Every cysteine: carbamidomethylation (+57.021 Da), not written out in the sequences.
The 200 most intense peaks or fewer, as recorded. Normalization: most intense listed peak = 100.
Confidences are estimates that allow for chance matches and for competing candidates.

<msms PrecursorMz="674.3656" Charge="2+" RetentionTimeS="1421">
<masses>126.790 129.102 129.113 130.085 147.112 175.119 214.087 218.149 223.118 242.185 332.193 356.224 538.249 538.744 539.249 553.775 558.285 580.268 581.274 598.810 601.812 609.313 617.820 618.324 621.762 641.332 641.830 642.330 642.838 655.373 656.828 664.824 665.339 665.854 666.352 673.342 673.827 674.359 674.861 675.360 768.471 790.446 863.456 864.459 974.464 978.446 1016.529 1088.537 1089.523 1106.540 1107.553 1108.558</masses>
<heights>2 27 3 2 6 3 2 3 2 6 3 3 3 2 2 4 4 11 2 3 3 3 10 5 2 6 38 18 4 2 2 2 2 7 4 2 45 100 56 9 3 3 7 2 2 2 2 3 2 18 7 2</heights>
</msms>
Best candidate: LKNEGLIPENAK with a sodium ion in place of a proton (+21.982 Da) (unlocalised) (0.90)
Organism: Caenorhabditis elegans
Measured neutral mass: 1346.717 Da
Fragment matches:
y1-H2O	129.102
y1-NH3	130.085
y1	147.112
y2	218.149
b2	242.185
y3	332.193
b3	356.224
y10++	553.775
y5	580.268
y5 isotope	581.274
y11-NH3++	609.313
y11++	617.820
y11++ isotope	618.324
b6	655.373
precursor-NH3++	665.854
precursor-NH3++ isotope	666.352
precursor++	674.359
precursor++ isotope	674.861
precursor++ 2nd isotope	675.360
y8	863.456
y8 isotope	864.459
b9	1016.529
y10-H2O	1088.537
y10-NH3	1089.523
y10	1106.540
y10 isotope	1107.553
y10 2nd isotope	1108.558

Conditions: The sample material stems from Caenorhabditis elegans. Experimental condition: material: embryos; treatment: heat stress (26 °C); extract: GFP-Trap immunoprecipitation. Proteolysis was carried out with trypsin. Spectra were recorded on Orbitrap Exploris 480 using HCD fragmentation.